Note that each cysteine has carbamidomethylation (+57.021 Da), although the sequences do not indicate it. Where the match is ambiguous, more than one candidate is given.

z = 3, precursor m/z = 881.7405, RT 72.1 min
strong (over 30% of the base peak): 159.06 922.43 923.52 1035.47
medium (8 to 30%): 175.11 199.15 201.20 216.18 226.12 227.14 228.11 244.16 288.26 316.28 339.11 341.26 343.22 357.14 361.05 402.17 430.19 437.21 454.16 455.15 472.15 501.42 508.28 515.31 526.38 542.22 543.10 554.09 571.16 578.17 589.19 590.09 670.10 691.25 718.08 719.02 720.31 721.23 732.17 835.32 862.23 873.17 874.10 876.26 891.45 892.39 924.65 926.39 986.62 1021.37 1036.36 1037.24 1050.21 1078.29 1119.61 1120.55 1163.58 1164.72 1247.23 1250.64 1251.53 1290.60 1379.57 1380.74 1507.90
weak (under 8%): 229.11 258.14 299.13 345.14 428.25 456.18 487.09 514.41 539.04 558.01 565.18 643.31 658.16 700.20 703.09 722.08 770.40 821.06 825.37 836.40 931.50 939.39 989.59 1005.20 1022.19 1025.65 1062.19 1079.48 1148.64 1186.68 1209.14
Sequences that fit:
* ENLDVFCEAWESQISDMSTLLR | 0.99
Modified residues: only the fixed ones | Precursor error: +0.2 ppm | Intensity explained: 45% | Bond coverage: 16 of 21 | Protein: Alpha-catulin (CTNNAL1, Q9UBT7) | Location: 499-520
Fragment ions: 159.06 Imm-W, 175.11 y1+, 201.20 y3++, 216.18 a2+, 226.12 b2-H2O+, 244.16 b2+, 288.26 y2+, 339.11 b3-H2O+, 357.14 b3+, 454.16 b4-H2O+, 472.15 b4+, 571.16 b5+, 589.19 y5+, 700.20 b6-H2O+, 720.31 y6+, 721.23 y6+ isotope, 835.32 y7+, 836.40 y7+ isotope, 922.43 y8+, 923.52 y8+ isotope, 1035.47 y9+, 1036.36 y9+ isotope, 1078.29 b9+, 1079.48 b9+ isotope, 1163.58 y10+, 1164.72 y10+ isotope, 1250.64 y11+, 1251.53 y11+ isotope, 1379.57 y12+, 1380.74 y12+ isotope

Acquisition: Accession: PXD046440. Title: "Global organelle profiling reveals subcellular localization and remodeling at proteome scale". Species in the dataset: Homo sapiens and Human coronavirus OC43. Experimental condition: strain: HEK293; material: cells. Proteolysis was carried out with trypsin. Mass spectrometer: Orbitrap Fusion Lumos. Fragmentation method: HCD. Fragment masses are of low resolution, good to about 0.5 m/z.